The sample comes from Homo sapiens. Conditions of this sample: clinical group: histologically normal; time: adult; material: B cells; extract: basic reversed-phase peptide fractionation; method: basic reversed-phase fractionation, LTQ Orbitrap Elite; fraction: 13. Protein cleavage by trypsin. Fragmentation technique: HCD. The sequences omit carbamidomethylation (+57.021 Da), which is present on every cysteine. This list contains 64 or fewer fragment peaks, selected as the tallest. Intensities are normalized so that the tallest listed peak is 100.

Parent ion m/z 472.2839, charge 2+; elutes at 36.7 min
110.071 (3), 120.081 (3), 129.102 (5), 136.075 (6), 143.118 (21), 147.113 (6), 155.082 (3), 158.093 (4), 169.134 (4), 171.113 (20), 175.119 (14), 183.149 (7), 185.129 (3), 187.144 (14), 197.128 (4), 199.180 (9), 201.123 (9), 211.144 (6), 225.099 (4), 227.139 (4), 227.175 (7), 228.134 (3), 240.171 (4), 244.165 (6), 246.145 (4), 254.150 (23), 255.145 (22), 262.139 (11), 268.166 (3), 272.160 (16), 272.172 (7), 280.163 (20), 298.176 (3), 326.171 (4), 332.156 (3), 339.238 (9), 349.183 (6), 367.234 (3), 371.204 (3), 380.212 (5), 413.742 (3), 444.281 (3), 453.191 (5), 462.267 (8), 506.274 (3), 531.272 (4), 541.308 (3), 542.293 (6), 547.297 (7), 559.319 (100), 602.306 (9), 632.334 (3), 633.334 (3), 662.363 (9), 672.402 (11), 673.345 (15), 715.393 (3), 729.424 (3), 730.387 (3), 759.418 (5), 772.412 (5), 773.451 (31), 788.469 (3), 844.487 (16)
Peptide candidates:
* VATLPLSSR (prob. 99%)
Modified residues: none | Elemental formula: C41H74N12O13 | Monoisotopic mass: 942.5498 Da | Error: +3.6 ppm | Intensity explained: 60% | Cleavages seen: 7 of 8 | Source protein: DNA-binding protein RFX5 (RFX5, P48382) | Location: 362-370 | Taxon: Homo sapiens | Residues whose order the peaks leave open: none
Ion assignments:
110.071 3 ?
120.081 3 ?
129.102 5 ?
136.075 6 ?
143.118 21 a_2
147.113 6 ?
155.082 3 ?
158.093 4 y_1-NH3
169.134 4 ?
171.113 20 b_2
175.119 14 y_1
183.149 7 LP-CO internal
185.129 3 ?
187.144 14 ?
197.128 4 ?
199.180 9 ?
201.123 9 LS internal
211.144 6 LP internal
225.099 4 ?
227.139 4 ?
227.175 7 ?
228.134 3 ?
240.171 4 ?
244.165 6 a_3
246.145 4 ?
254.150 23 b_3-H2O
255.145 22 ?
262.139 11 ?
268.166 3 ?
272.160 16 b_3
272.172 7 ?
280.163 20 y_5²⁺
298.176 3 PLS internal
326.171 4 ?
332.156 3 y_3-NH3
339.238 9 ?
349.183 6 y_3
367.234 3 b_4-H2O
371.204 3 ?
380.212 5 ?
413.742 3 y_8-H2O²⁺
444.281 3 ?
453.191 5 ?
462.267 8 y_4
506.274 3 ?
531.272 4 ?
541.308 3 y_5-H2O
542.293 6 y_5-NH3
547.297 7 ?
559.319 100 y_5
602.306 9 ?
632.334 3 ?
633.334 3 ?
662.363 9 ?
672.402 11 y_6
673.345 15 ?
715.393 3 ?
729.424 3 ?
730.387 3 ?
759.418 5 ?
772.412 5 ?
773.451 31 y_7
788.469 3 ?
844.487 16 y_8